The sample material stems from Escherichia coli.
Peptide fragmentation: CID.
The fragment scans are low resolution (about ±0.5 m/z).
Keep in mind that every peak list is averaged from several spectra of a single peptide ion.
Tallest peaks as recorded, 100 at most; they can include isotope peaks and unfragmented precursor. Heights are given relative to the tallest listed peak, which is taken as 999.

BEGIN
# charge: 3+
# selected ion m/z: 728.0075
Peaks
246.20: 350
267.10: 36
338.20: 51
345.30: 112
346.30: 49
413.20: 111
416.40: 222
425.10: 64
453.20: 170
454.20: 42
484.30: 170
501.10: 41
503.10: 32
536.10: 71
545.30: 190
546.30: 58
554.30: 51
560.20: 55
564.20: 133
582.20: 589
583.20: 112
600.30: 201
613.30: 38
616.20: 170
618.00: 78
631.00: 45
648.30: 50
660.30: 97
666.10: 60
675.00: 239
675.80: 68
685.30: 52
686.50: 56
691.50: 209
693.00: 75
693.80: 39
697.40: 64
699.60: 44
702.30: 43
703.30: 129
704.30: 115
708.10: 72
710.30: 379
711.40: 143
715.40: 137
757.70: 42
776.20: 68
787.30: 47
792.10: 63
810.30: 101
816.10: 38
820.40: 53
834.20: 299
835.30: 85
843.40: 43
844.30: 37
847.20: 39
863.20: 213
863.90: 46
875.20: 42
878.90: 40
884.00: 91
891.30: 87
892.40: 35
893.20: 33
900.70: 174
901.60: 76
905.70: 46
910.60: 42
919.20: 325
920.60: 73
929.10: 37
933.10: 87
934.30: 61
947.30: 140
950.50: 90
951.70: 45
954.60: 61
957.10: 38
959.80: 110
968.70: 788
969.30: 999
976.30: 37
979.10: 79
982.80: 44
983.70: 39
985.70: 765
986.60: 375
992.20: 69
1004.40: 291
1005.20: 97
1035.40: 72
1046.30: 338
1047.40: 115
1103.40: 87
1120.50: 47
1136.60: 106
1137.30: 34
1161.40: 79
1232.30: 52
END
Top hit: AQDDASFVLVDASC(cam)SAEAVAR
Estimated probability: 0.99
PTMs: carbamidomethylation on C14 | Molecular formula: C90H144N26O35S | Cleavages seen: 13 of 20 | Protein match: Uncharacterized protein YahJ (yahJ, P77554)
Ion assignments: 246.20: y2 | 345.30: y3 | 501.10: b5 | 545.30: y5 | 546.30: y5 iso1 | 616.20: y6 | 660.30: b13++ | 675.00: y13++ | 703.30: y7 | 715.40: y14-H2O++ | 810.30: b16-H2O++ | 834.20: b8 | 835.30: b8 iso1 | 863.20: y8 | 884.00: b17++ | 919.20: b18++ | 947.30: b9 | 950.50: y9 | 959.80: b19-H2O++ | 969.30: b19++ | 1004.40: b20++ or y10-NH3 | 1046.30: b10 | 1047.40: b10 iso1 | 1136.60: y11 | 1161.40: b11